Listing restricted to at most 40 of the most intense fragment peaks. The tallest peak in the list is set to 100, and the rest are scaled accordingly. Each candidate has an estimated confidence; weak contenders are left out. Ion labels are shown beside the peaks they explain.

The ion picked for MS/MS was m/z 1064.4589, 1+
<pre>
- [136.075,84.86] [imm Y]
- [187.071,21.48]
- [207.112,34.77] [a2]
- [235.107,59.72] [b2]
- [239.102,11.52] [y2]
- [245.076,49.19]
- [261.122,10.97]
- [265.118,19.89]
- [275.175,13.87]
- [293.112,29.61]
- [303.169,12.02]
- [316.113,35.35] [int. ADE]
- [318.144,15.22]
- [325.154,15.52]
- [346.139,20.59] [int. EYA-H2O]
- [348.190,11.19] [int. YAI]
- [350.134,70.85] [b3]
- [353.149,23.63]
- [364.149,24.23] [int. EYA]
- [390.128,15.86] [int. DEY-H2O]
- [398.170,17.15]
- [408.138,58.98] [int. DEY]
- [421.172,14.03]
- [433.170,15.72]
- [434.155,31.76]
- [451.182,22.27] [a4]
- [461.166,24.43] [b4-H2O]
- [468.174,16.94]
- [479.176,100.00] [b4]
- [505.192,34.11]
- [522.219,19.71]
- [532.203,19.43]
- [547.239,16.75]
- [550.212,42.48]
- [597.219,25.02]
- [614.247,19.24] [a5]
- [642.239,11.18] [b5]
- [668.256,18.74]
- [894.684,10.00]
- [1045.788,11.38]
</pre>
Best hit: YADEYAIGY - secure
Chemical formula: C50H65N9O17; Precursor error: +1.7 ppm; Backbone bonds with an ion: 5 of 8; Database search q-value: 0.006

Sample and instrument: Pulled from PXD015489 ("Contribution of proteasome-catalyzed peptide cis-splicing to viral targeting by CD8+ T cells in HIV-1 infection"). Organism of origin: Homo sapiens. Experimental condition: strain: C8166; material: T cell line cells; treatment: HIV-1 IIIB infection; extract: HLA class I-bound peptides (W6/32 immunoprecipitation). Digestion protocol: none (no protease). Which instrument? Orbitrap Fusion Lumos.